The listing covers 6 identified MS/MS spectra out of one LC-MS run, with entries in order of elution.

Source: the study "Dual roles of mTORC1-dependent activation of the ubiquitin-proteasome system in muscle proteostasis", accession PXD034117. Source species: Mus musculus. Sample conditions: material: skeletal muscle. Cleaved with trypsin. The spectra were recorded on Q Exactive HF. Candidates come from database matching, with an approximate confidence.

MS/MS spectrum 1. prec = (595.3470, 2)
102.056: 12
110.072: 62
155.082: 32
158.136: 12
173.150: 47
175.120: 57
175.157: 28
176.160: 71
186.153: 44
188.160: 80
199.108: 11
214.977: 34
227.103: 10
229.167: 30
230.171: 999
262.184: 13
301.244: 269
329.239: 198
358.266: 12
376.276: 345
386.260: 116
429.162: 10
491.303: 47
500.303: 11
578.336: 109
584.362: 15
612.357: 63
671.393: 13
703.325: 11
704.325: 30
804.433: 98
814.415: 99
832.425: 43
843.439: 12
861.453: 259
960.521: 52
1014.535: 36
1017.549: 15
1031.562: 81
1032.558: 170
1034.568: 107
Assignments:
376.276  y1+ +K(tmt)
491.303  y2+ +D
578.336  y3+ +S
804.433  y5+ +PE
861.453  y6+ +G
329.239  b1+ +(tmt)-V
386.260  b2+ +G
612.357  b4+ +PE
814.415  b6+ +SD
843.439  y6-H2O+
301.244  a1+
358.266  a2+
584.362  a4+
155.082  internal GP
199.108  internal PE-CO
227.103  internal PE
429.162  internal PESD
102.056  E immonium
230.171  tag ion
Candidate sequences:
* (tmt)-VGPESDK(tmt) (confidence 99%)
PTMs: a TMT 6/10/11-plex tag on the N-terminus and a TMT 6/10/11-plex tag on K7; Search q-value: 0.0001; Species: Mus musculus

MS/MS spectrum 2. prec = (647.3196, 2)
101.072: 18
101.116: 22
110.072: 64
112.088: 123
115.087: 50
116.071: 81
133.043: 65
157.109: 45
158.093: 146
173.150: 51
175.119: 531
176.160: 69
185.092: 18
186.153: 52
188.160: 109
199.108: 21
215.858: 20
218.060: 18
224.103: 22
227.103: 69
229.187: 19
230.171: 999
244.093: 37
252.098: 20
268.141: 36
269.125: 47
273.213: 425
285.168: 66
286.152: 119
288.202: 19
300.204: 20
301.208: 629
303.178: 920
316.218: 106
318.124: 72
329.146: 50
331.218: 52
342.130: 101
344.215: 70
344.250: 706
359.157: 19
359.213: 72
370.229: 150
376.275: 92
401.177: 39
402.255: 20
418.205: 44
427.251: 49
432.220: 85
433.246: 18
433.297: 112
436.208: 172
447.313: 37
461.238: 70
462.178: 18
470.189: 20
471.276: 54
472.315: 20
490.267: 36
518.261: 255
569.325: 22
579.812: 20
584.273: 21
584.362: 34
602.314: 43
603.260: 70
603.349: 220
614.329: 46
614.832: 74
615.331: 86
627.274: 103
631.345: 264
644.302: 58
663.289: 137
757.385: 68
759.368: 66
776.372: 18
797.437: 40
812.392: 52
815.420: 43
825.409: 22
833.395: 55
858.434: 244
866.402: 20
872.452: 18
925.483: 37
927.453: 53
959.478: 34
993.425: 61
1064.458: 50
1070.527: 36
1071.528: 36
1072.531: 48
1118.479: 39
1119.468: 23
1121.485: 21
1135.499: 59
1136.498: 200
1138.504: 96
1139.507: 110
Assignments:
175.119  y1+ +R
663.289  y6+
776.372  y7+ +L
833.395  y8+ +G
993.425  y9+ +C(cam)
301.208  b1+ +(tmt)-A
461.238  b2+ +C(cam)
518.261  b3+ +G
631.345  b4+ +L
872.452  b7+ +PSG
959.478  b8+ +S
157.109  y1-H2O+
158.093  y1-NH3+
318.124  y2-NH3+
462.178  y4-NH3+
273.213  a1+
433.246  a2+
490.267  a3+
603.349  a4+
329.146  internal PSGS
112.088  R-NH3 immonium
133.043  C(cam) immonium
230.171  tag ion
Candidate sequences:
* (tmt)-AC(cam)GLPSGSC(cam)R (confidence 99%)
PTMs: a TMT 6/10/11-plex tag on the N-terminus, carbamidomethylation on C2 and carbamidomethylation on C9; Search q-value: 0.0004; Species: Mus musculus

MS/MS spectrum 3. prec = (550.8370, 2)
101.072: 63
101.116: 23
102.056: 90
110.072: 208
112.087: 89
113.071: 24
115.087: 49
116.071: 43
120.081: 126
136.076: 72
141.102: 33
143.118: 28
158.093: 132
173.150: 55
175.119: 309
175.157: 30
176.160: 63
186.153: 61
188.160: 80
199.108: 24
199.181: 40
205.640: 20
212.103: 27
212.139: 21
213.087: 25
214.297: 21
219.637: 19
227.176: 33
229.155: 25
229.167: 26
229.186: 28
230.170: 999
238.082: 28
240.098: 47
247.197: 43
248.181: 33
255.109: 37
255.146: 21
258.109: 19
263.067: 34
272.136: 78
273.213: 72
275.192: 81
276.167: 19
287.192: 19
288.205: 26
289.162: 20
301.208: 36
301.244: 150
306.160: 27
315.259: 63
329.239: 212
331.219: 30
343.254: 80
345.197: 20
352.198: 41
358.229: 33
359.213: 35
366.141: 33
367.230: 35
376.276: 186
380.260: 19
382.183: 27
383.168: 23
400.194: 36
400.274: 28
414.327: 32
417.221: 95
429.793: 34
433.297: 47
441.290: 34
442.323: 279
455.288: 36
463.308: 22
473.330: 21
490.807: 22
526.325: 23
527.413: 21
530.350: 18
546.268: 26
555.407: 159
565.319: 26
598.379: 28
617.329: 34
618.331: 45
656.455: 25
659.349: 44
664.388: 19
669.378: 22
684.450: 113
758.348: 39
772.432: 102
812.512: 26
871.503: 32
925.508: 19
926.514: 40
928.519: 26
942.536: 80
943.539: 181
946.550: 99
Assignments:
175.119  y1+ +R
289.162  y2+ +N
417.221  y3+ +Q
546.268  y4+ +E
659.349  y5+ +I
772.432  y6+ +L
329.239  b1+ +(tmt)-V
442.323  b2+ +L
555.407  b3+ +I
684.450  b4+ +E
812.512  b5+ +Q
158.093  y1-NH3+
272.136  y2-NH3+
400.194  y3-NH3+
301.244  a1+
414.327  a2+
527.413  a3+
656.455  a4+
101.072  Q immonium
102.056  E immonium
112.087  R-NH3 immonium
230.170  tag ion
Candidate sequences:
* (tmt)-VLIEQNR (confidence 85%)
* (tmt)-VLLEQNR (confidence 15%)
These differ only by I and L, which have the same mass.
PTMs: a TMT 6/10/11-plex tag on the N-terminus; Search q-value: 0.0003

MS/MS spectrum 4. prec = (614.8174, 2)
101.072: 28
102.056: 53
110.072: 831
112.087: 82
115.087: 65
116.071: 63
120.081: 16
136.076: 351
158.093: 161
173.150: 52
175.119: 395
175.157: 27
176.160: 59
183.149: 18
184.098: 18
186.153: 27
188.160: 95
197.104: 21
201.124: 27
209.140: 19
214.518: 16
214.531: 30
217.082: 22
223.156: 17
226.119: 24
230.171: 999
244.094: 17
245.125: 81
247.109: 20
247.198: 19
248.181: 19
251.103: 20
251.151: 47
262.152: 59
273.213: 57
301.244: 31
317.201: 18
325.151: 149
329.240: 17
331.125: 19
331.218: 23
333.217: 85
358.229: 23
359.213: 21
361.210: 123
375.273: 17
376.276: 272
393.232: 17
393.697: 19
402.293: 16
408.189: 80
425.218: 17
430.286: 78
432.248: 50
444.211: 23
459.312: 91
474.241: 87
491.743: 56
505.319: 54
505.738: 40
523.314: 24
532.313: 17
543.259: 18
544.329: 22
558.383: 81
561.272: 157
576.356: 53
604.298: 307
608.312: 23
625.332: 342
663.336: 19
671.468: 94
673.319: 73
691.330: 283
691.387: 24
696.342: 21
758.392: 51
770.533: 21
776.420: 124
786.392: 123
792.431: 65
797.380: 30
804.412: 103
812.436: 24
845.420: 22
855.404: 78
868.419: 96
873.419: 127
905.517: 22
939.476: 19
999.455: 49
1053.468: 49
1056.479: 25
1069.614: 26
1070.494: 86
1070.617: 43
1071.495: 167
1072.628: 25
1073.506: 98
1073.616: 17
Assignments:
175.119  y1+ +R
262.152  y2+ +S
425.218  y3+ +Y
625.332  y5+ +SL
797.380  y7+ +GD
868.419  y8+ +A
361.210  b1+ +(tmt)-M
432.248  b2+ +A
604.298  b4+ +GD
691.330  b5+ +S
804.412  b6+ +L
158.093  y1-NH3+
245.125  y2-NH3+
408.189  y3-NH3+
673.319  b5-H2O+
333.217  a1+
663.336  a5+
776.420  a6+
244.094  internal AGD
331.125  internal AGDS
112.087  R-NH3 immonium
136.076  Y immonium
230.171  tag ion
Candidate sequences:
* (tmt)-MAGDSLYSR (confidence 99%)
PTMs: a TMT 6/10/11-plex tag on the N-terminus; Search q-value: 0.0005; Species: Mus musculus

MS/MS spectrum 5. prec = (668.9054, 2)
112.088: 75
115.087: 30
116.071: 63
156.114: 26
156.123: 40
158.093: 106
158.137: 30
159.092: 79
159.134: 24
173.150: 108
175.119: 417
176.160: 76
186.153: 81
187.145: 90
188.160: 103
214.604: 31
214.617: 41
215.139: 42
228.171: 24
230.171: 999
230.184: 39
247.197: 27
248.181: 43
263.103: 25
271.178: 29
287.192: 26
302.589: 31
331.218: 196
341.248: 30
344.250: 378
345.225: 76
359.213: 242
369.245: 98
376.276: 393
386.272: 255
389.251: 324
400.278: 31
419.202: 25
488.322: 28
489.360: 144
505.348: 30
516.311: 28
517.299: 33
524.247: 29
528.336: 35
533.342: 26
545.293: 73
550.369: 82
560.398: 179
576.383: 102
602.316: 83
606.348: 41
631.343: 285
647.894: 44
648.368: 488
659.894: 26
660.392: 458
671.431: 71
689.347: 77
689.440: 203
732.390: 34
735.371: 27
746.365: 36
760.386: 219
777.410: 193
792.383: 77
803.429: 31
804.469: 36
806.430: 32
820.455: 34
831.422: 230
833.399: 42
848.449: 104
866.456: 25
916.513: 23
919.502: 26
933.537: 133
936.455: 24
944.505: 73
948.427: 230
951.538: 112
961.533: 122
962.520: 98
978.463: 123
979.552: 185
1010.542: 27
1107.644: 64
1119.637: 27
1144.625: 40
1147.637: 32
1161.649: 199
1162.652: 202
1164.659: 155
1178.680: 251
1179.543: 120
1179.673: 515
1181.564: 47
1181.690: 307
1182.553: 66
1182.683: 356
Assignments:
376.276  y1+ +K(tmt)
489.360  y2+ +I
560.398  y3+ +A
689.440  y4+ +E
345.225  y4++
804.469  y5+ +D
951.538  y6+ +F
386.272  b1+ +(tmt)-R
533.342  b2+ +F
648.368  b3+ +D
777.410  b4+ +E
848.449  b5+ +A
961.533  b6+ +I
671.431  y4-H2O+
516.311  b2-NH3+
631.343  b3-NH3+
760.386  b4-NH3+
831.422  b5-NH3+
944.505  b6-NH3+
505.348  a2+
820.455  a5+
933.537  a6+
659.894  parent-H2O++
660.392  parent-NH3++
112.088  R-NH3 immonium
230.171  tag ion
Candidate sequences:
* (tmt)-RFDEAIK(tmt) (confidence 99%)
PTMs: a TMT 6/10/11-plex tag on the N-terminus and a TMT 6/10/11-plex tag on K7; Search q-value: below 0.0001; Species: Mus musculus
Further peaks fit a co-eluting peptide: (tmt)-EWGSGSDTLR (2+), giving y1+ 175.119, y3+ 389.251, b2+ 545.293, b3+ 602.316, b4+ 689.347, b5+ 746.365, y8+ 792.383, b6+ 833.399, b7+ 948.427, y9+ 978.463

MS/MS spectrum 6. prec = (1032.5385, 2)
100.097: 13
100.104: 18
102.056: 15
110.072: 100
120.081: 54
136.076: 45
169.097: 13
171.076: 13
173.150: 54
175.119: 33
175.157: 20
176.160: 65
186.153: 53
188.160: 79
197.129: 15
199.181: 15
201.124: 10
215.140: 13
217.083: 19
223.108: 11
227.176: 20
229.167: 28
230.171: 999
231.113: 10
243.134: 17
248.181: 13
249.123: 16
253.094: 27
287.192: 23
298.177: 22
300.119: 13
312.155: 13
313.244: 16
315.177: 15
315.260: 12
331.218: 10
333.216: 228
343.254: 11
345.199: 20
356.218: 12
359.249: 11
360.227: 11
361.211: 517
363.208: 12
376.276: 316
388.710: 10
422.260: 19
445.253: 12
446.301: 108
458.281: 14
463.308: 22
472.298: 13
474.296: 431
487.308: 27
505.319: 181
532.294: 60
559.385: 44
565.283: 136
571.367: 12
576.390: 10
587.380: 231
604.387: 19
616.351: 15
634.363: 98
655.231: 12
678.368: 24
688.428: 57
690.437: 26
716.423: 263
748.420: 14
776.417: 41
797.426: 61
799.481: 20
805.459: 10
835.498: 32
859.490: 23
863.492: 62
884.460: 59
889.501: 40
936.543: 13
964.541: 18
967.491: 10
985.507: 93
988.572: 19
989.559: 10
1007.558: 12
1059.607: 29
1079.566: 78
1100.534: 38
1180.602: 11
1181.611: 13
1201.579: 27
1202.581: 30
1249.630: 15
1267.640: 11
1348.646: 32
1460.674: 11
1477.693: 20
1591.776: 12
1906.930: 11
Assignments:
376.276  y1+ +K(tmt)
505.319  y2+ +E
634.363  y3+ +E
797.426  y4+ +Y
884.460  y5+ +S
985.507  y6+ +T
1100.534  y7+ +D
1201.579  y8+ +T
1348.646  y9+ +F
1477.693  y10+ +E
361.211  b1+ +(tmt)-M
474.296  b2+ +L
587.380  b3+ +L
716.423  b4+ +E
863.492  b5+ +F
964.541  b6+ +T
1079.566  b7+ +D
1267.640  b9+ +TS
359.249  y1-NH3+
487.308  y2-H2O+
616.351  y3-H2O+
967.491  y6-H2O+
1460.674  y10-NH3+
1249.630  b9-H2O+
333.216  a1+
446.301  a2+
559.385  a3+
688.428  a4+
835.498  a5+
936.543  a6+
199.181  internal LL-CO
215.140  internal LE-CO
217.083  internal TD
227.176  internal LL
231.113  internal FT-H2O
243.134  internal LE
249.123  internal FT
356.218  internal LLE
102.056  E immonium
120.081  F immonium
136.076  Y immonium
230.171  tag ion
1202.581  y8+ M+1
Candidate sequences:
* (tmt)-MLLEFTDTSYEEK(tmt) (confidence 99%)
PTMs: a TMT 6/10/11-plex tag on the N-terminus and a TMT 6/10/11-plex tag on K13; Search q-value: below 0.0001; Species: Mus musculus